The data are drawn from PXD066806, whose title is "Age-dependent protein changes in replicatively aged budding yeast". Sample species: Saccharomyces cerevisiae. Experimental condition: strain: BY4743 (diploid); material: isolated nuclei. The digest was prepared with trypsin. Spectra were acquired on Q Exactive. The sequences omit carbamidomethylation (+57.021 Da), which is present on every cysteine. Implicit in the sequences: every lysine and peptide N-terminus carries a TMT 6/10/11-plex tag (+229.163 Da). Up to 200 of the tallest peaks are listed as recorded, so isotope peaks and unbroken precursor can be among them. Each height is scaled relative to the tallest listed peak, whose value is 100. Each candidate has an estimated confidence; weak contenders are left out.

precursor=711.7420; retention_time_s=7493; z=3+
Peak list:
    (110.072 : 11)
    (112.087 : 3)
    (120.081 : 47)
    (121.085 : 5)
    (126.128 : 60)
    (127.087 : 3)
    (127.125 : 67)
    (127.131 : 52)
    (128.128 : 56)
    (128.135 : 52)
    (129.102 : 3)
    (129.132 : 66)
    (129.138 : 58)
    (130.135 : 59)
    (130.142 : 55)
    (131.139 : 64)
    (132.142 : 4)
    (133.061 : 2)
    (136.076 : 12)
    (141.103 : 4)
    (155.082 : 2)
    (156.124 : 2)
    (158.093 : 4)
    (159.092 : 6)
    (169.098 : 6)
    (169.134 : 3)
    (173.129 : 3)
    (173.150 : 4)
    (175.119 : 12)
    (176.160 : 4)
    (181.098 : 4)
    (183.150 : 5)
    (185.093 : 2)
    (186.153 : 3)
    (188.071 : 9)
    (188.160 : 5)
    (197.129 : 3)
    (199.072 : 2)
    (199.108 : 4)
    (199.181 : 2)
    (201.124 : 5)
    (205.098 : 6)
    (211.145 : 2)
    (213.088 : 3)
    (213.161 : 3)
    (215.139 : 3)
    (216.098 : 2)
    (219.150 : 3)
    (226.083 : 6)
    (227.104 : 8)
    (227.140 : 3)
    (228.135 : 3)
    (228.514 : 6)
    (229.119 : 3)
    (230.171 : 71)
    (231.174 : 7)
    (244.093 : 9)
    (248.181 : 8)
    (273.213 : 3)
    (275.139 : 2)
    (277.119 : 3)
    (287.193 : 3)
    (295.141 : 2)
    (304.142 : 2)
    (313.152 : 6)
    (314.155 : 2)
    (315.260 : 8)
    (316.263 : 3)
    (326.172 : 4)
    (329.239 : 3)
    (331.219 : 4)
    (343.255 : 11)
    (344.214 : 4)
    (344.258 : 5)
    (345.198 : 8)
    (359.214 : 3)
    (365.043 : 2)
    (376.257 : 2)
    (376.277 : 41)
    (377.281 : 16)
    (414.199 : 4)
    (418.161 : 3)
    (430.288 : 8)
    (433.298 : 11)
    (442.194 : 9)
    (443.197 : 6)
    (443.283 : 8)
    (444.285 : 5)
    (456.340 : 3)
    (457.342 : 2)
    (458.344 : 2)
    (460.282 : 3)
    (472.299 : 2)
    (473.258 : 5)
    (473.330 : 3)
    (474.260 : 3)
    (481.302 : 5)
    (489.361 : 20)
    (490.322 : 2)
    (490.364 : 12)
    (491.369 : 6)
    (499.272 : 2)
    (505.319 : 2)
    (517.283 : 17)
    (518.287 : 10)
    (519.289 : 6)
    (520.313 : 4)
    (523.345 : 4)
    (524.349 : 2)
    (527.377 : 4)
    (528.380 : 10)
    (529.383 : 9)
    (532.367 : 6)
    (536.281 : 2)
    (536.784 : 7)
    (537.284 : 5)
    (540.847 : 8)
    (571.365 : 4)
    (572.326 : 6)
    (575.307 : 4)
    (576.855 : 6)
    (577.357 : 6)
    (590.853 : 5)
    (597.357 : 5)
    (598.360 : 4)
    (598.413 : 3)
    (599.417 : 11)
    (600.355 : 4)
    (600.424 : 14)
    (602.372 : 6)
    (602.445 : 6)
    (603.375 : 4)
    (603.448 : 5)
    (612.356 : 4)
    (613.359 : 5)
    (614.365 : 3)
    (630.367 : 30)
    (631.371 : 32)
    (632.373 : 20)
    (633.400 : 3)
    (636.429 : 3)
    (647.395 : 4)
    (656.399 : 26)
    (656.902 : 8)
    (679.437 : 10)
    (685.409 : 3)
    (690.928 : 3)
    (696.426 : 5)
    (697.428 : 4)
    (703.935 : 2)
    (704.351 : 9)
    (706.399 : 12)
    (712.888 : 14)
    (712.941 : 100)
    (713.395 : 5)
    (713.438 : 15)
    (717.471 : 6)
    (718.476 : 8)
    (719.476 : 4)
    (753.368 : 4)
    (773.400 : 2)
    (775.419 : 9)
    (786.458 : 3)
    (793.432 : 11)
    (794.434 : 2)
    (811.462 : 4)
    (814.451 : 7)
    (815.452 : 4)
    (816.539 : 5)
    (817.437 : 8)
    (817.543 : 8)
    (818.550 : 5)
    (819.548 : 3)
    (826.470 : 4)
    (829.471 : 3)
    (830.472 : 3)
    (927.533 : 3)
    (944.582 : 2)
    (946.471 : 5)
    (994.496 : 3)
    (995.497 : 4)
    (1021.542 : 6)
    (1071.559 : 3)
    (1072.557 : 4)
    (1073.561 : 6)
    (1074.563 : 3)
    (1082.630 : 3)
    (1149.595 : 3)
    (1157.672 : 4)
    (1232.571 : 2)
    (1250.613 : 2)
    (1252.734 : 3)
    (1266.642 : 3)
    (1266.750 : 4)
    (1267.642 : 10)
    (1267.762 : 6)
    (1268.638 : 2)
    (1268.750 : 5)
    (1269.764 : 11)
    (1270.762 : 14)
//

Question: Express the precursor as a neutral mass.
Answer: Take the m/z, subtract 1.00728, multiply what remains by 3, and you get 2132.204 Da.

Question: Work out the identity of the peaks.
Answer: 120.081 immonium F, 121.085 immonium F M+1, 126.128 tag reporter, 127.125 tag reporter, 127.131 tag reporter, 128.128 tag reporter, 128.135 tag reporter, 129.132 tag reporter, 129.138 tag reporter, 130.135 tag reporter, 130.142 tag reporter, 131.139 tag reporter, 132.142 tag reporter M+1, 230.171 whole tag, 231.174 whole tag M+1, 295.141 internal-PTN-H2O, 313.152 internal-PTN, 314.155 internal-PTN M+1, 345.198 b1, 376.277 y1, 377.281 y1 M+1, 442.194 internal-PTNE, 443.197 internal-PTNE M+1, 489.361 y2, 490.364 y2 M+1, 491.369 y2 M+2, 499.272 b3-H2O, 517.283 b3, 518.287 b3 M+1, 519.289 b3 M+2, 602.372 a4, 602.445 y3, 603.375 a4 M+1, 612.356 b4-H2O, 630.367 b4, 717.471 y4, 816.539 y5, 1071.559 b8

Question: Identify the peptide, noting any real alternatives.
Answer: DATIPTNEFVVDIIK (0.99)

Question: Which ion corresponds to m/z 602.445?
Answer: m/z: 602.445 | Ion: y3 | Description: the last 3 residues (IIK), charge 1+